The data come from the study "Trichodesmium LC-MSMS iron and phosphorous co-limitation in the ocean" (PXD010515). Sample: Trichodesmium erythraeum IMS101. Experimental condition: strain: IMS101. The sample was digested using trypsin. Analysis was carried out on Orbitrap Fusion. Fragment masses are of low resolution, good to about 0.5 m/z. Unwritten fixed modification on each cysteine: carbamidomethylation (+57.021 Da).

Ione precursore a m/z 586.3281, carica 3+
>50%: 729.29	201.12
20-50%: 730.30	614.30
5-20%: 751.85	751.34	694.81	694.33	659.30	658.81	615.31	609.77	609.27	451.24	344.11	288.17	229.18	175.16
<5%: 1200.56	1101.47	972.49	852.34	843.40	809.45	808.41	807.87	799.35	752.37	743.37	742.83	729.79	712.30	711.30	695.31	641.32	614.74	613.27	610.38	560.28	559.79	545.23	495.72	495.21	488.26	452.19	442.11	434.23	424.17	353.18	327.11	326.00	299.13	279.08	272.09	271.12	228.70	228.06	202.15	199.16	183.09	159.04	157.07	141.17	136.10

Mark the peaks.
y1: 175.16
y2: 288.17
y5: 613.27
y9++: 559.79
y10++: 609.27
y11++: 658.81
y12++: 694.33
y13++: 751.85
y14++: 807.87
b4-NH3: 353.18
imm Y: 136.10

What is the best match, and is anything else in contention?
AALNAVVEYGRPEVIR [99%]